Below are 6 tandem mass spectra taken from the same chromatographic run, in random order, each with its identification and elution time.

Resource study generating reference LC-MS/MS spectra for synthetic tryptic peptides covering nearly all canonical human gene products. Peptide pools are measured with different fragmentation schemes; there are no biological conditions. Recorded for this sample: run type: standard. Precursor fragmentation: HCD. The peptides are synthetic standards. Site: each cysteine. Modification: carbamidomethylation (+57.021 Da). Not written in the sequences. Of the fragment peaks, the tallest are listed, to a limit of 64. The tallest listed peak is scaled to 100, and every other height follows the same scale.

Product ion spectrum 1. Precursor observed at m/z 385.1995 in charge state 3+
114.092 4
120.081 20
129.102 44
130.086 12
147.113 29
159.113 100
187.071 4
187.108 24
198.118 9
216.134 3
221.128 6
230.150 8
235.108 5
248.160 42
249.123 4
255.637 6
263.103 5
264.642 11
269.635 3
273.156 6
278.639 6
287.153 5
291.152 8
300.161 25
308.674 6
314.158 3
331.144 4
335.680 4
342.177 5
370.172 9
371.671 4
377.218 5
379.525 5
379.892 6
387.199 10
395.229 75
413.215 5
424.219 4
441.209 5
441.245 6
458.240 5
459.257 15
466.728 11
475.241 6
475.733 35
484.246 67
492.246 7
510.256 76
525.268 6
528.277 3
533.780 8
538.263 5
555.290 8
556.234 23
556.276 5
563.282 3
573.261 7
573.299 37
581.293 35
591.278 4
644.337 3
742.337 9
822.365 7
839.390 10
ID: SVKGSNADFTK
Certainty: high
Ions assigned:
- 120.081: immonium F
- 129.102: y1-H2O
- 130.086: y1-NH3
- 147.113: y1
- 159.113: a2
- 187.071: int AD
- 187.108: b2
- 198.118: y3++
- 221.128: b5-H2O++
- 230.150: y2-H2O
- 235.108: int DF-CO
- 248.160: y2
- 249.123: int FT
- 263.103: int DF
- 273.156: int KGS
- 278.639: b6-NH3++
- 287.153: b6++
- 291.152: y5++
- 314.158: b7-NH3++
- 371.671: b8-NH3++
- 377.218: y3-H2O
- 379.525: precursor-NH3+++
- 387.199: int KGSN
- 395.229: y3
- 441.245: b5-H2O
- 459.257: b5
- 475.241: y9-H2O++
- 475.733: y9-NH3++
- 484.246: y9++
- 492.246: y4-H2O
- 510.256: y4
- 525.268: y10-NH3++
- 533.780: y10++
- 555.290: b6-H2O
- 556.276: b6-NH3
- 563.282: y5-H2O
- 573.299: b6
- 581.293: y5
- 644.337: b7
- 742.337: b8-NH3
- 822.365: y8-NH3
- 839.390: y8
RT (min): 20.8

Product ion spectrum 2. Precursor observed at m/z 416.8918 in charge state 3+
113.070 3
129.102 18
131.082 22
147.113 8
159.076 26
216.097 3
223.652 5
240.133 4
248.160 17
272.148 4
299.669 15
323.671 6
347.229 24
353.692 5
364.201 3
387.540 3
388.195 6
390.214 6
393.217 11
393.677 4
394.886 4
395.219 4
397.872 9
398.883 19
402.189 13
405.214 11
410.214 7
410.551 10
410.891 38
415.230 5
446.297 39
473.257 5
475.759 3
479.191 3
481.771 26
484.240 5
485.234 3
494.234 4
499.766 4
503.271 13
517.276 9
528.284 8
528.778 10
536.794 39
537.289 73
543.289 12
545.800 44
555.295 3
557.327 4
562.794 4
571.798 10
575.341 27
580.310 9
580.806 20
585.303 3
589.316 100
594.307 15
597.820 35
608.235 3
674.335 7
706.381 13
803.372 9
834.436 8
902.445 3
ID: ASQKQMEVVTK
Certainty: high
Ions assigned:
- 129.102: y1-H2O
- 131.082: a2
- 147.113: y1
- 159.076: b2
- 216.097: int SQ
- 223.652: y4++
- 248.160: y2
- 272.148: b5++
- 347.229: y3
- 353.692: y6++
- 364.201: y9+++
- 393.677: b7-NH3++
- 402.189: b7++
- 410.891: precursor-H2O+++
- 415.230: b4
- 446.297: y4
- 473.257: y8-NH3++
- 481.771: y8++
- 536.794: y9-H2O++
- 537.289: y9-NH3++
- 543.289: b5
- 545.800: y9++
- 557.327: y5-H2O
- 575.341: y5
- 580.310: y10-H2O++
- 580.806: y10-NH3++
- 589.316: y10++
- 674.335: b6
- 706.381: y6
- 803.372: b7
- 834.436: y7
- 902.445: b8
RT (min): 16.3

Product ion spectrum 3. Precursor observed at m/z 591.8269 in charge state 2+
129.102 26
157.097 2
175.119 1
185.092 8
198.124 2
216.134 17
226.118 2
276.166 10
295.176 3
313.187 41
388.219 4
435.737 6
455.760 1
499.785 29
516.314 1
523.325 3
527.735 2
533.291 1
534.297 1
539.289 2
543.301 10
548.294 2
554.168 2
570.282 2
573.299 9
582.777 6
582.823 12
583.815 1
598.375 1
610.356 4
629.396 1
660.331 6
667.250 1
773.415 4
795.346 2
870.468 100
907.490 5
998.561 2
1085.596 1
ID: PSKPLSPAETR
Certainty: high
Ions assigned:
- 157.097: a2
- 175.119: y1
- 185.092: b2
- 198.124: int SK-H2O
- 216.134: int SK
- 276.166: y2
- 295.176: b3-H2O
- 313.187: b3
- 435.737: y8++
- 499.785: y9++
- 523.325: b5
- 534.297: y10-H2O++
- 543.301: y10++
- 573.299: y5
- 582.823: precursor-H2O++
- 610.356: b6
- 660.331: y6
- 773.415: y7
- 870.468: y8
- 907.490: b9
- 998.561: y9
- 1085.596: y10
RT (min): 15.0

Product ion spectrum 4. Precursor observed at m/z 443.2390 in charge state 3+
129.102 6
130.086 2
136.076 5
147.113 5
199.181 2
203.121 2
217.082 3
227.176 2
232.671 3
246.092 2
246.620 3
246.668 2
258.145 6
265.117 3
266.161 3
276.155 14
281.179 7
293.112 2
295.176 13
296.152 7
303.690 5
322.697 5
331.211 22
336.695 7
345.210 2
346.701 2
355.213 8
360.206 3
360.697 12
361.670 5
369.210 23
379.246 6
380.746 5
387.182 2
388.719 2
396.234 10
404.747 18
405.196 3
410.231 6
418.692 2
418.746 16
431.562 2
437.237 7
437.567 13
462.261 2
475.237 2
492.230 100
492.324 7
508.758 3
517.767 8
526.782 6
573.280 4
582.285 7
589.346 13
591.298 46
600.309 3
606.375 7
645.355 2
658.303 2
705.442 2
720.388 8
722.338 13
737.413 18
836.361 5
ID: KHLLNMVSEEK
Certainty: high
Ions assigned:
- 129.102: y1-H2O
- 130.086: y1-NH3
- 147.113: y1
- 199.181: int LL-CO
- 217.082: int SE
- 227.176: int LL
- 246.092: int NM
- 246.620: y4++
- 246.668: b4++
- 258.145: y2-H2O
- 266.161: b2
- 276.155: y2
- 295.176: b5-NH3++
- 296.152: y5++
- 303.690: b5++
- 360.206: b6-H2O++
- 360.697: b6-NH3++
- 361.670: y6++
- 369.210: b6++
- 379.246: b3
- 405.196: y3
- 410.231: b7-NH3++
- 418.692: y7++
- 418.746: b7++
- 437.237: precursor-H2O+++
- 437.567: precursor-NH3+++
- 462.261: b8++
- 475.237: y8++
- 492.230: y4
- 492.324: b4
- 526.782: b9++
- 589.346: b5-NH3
- 591.298: y5
- 600.309: y10++
- 606.375: b5
- 720.388: b6-NH3
- 722.338: y6
- 737.413: b6
RT (min): 22.7

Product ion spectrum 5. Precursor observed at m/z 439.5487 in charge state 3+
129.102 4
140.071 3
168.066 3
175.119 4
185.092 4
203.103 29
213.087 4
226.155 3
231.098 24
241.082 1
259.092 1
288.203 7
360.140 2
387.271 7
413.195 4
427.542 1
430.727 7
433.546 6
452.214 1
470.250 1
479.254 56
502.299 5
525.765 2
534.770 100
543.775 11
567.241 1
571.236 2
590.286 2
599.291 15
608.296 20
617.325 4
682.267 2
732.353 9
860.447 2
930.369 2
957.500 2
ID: TEEPKDDDVIR
Certainty: high
Ions assigned:
- 175.119: y1
- 203.103: a2
- 213.087: b2-H2O
- 226.155: int PK
- 231.098: b2
- 241.082: int EE-H2O
- 259.092: int EE
- 288.203: y2
- 360.140: b3
- 387.271: y3
- 430.727: y7++
- 433.546: precursor-H2O+++
- 470.250: y8-H2O++
- 479.254: y8++
- 502.299: y4
- 534.770: y9-H2O++
- 543.775: y9++
- 571.236: int PKDDD
- 599.291: y10-H2O++
- 608.296: y10++
- 617.325: y5
- 732.353: y6
- 860.447: y7
- 930.369: b8
- 957.500: y8
RT (min): 19.4

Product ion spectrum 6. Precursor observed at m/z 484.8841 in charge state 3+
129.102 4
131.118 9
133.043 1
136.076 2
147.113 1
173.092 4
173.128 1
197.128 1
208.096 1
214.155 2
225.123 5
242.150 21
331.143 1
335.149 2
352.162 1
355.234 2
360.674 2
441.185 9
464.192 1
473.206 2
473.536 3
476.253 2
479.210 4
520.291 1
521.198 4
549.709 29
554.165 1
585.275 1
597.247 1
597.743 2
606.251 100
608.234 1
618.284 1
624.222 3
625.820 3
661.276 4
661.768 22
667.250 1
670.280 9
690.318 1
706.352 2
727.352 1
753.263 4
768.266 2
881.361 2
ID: LQLGCKECECR
Certainty: high
Ions assigned:
- 133.043: immonium C(cam)
- 214.155: a2
- 225.123: b2-NH3
- 242.150: b2
- 331.143: int LGC
- 335.149: y2
- 355.234: b3
- 441.185: y6++
- 464.192: y3
- 479.210: precursor-NH3+++
- 521.198: y7++
- 549.709: y8++
- 597.247: y9-H2O++
- 597.743: y9-NH3++
- 606.251: y9++
- 624.222: y4
- 661.276: y10-H2O++
- 661.768: y10-NH3++
- 670.280: y10++
- 753.263: y5
- 881.361: y6
RT (min): 19.5